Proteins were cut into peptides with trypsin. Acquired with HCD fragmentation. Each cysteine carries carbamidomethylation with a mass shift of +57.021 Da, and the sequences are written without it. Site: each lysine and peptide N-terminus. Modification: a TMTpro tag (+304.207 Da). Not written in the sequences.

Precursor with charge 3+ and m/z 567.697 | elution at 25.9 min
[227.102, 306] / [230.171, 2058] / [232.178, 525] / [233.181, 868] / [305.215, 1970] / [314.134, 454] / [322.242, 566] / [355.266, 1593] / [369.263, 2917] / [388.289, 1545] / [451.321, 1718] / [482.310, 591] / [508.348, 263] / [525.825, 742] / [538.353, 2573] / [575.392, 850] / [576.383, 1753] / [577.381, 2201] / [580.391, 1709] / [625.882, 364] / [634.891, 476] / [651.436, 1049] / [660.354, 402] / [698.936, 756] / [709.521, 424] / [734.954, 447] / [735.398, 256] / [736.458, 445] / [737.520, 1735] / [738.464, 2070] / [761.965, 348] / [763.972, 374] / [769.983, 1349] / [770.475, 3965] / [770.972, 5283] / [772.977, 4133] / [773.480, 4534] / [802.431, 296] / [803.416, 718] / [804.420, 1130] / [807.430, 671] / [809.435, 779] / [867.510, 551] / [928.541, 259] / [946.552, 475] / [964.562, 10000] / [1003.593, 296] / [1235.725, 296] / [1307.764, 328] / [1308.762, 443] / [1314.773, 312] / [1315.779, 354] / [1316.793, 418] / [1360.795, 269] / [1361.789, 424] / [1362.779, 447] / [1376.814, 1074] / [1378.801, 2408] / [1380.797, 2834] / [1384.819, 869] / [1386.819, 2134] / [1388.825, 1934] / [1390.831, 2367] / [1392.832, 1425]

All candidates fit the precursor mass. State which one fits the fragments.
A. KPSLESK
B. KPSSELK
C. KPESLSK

C
Matches (b and y ions) = 7 for A, 6 for B and 11 for C.

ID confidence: near certain, 99%
Peak identities: 305.215 cleaved tag | 314.134 int PES | 369.263 b1++ | 451.321 y1+ | 482.310 b3++ | 525.825 b4++ | 538.353 y2+ | 625.882 b6++ | 651.436 y3+ | 709.521 a1+ | 737.520 b1+ | 738.464 y4+ | 867.510 y5+ | 946.552 y6-H2O+ | 964.562 y6+